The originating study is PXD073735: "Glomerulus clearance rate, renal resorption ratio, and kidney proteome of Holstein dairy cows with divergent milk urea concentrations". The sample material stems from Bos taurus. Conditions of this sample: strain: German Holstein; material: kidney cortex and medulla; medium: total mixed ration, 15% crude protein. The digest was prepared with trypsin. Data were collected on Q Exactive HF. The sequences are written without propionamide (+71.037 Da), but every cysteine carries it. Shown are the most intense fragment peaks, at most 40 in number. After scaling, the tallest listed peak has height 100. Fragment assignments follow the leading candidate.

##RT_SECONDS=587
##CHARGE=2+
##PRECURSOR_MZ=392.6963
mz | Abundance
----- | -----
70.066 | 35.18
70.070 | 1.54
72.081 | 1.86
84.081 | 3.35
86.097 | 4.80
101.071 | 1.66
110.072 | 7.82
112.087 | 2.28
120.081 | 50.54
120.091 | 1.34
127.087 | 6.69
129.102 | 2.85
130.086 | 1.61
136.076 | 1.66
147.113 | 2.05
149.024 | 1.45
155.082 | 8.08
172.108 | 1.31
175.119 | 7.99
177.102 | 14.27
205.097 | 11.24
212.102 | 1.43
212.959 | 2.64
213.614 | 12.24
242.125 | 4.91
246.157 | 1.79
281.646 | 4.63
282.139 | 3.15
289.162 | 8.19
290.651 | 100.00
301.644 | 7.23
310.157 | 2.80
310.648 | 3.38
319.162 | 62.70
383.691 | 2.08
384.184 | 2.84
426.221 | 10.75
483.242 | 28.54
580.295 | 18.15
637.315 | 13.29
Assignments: {"imm(P)": 70.066, "imm(H)": 110.072, "imm(R-NH3)": 112.087, "imm(F)": 120.081, "internal GP-CO": 127.087, "internal GP": 155.082, "y1": 175.119, "a2": 177.102, "b2": 205.097, "internal GPG": 212.102, "y4²⁺": 242.125, "y5-NH3²⁺": 282.139, "y2": 289.162, "y5²⁺": 290.651, "y6-NH3²⁺": 310.648, "y6²⁺": 319.162, "precursor-H2O²⁺": 383.691, "precursor-NH3²⁺": 384.184, "y3": 426.221, "y4": 483.242, "y5": 580.295, "y6": 637.315}
Match: FGPGHNR 0.99
Theoretical neutral mass: 783.3776 Da | Intensity explained: 88% | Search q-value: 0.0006 | Protein match: OCIA domain-containing protein 2 (OCIAD2, Q3SYY7) | Location: 122-128 | Neutral mass: 783.378 Da